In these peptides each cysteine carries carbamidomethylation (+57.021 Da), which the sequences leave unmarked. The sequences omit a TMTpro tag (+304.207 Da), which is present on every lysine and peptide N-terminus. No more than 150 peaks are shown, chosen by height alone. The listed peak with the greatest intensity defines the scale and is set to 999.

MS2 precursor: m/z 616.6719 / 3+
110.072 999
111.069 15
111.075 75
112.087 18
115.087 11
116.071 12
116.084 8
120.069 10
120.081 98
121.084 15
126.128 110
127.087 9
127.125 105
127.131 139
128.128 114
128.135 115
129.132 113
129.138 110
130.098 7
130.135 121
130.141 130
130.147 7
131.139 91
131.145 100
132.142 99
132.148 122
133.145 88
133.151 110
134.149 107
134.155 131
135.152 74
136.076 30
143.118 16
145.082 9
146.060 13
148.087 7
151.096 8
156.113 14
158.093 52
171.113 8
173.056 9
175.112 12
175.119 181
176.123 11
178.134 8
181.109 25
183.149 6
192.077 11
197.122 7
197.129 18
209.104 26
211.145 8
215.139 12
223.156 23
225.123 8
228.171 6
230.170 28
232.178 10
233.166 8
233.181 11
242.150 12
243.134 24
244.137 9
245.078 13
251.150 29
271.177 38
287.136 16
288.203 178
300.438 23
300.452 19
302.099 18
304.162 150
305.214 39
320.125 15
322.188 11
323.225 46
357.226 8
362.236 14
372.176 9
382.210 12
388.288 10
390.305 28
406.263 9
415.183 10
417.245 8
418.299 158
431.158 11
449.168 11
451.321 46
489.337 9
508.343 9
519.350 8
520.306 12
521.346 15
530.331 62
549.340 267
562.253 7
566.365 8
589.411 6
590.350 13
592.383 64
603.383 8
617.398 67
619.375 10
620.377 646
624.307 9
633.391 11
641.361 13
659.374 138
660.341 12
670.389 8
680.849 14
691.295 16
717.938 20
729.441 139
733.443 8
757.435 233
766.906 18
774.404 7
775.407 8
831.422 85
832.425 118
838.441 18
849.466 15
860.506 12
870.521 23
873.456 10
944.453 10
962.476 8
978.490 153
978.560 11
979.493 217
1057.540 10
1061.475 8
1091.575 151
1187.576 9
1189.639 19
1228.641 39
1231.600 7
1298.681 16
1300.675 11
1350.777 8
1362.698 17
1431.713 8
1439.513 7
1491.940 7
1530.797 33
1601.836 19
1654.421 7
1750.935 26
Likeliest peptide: LMAHLFGDELEIR (confidence 0.99)
Matched intensity: 80% | Bonds covered: 12 of 12 | Species: Homo sapiens | Measured neutral mass: 1846.994 Da | Order not fixed by the main ion series: none
Assignments: H immonium 110.072, H immonium 13C 111.075, R-NH3 immonium 112.087, F immonium 120.081, F immonium 13C 121.084, reporter ion 126.128, reporter ion 127.125, reporter ion 127.131, reporter ion 128.128, reporter ion 128.135, reporter ion 129.132, reporter ion 129.138, reporter ion 130.135, reporter ion 130.141, reporter ion 130.147, reporter ion 131.139, reporter ion 131.145, reporter ion 132.142, reporter ion 132.148, reporter ion 133.145, reporter ion 133.151, reporter ion 134.149, reporter ion 134.155, reporter ion 135.152, y1-NH3 158.093, internal GD 173.056, y1 175.119, y1 13C 176.123, internal AH-CO 181.109, internal AH 209.104, internal EL-CO 215.139, internal HL-CO 223.156, internal EL-H2O 225.123, internal EL 243.134, internal EL 13C 244.137, internal DE 245.078, internal HL 251.150, y2-NH3 271.177, y2 288.203, internal GDE 302.099, intact tag 305.214, internal FGD 320.125, internal AHL 322.188, internal ELE 372.176, a1 390.305, internal GDEL 415.183, y3 417.245, b1 418.299, internal FGDE 449.168, a2 521.346, y4 530.331, b2 549.340, a3 592.383, b3 620.377, y5-H2O 641.361, y5 659.374, a4 729.441, b4 757.435, y6 774.404, y7 831.422, b5 870.521, y8 978.490, y9 1091.575, b8 1189.639, y10 1228.641, b9-H2O 1300.675

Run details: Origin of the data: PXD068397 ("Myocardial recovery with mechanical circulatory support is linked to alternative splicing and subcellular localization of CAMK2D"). The material is from Homo sapiens. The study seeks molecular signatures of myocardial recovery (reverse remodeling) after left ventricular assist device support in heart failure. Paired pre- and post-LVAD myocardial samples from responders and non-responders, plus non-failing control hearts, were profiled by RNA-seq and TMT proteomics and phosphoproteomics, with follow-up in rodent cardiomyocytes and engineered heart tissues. The sample was digested using trypsin. The instrument was Q Exactive HF-X. Fragment m/z values are singly charged equivalents where a charge could be assigned, and as recorded otherwise.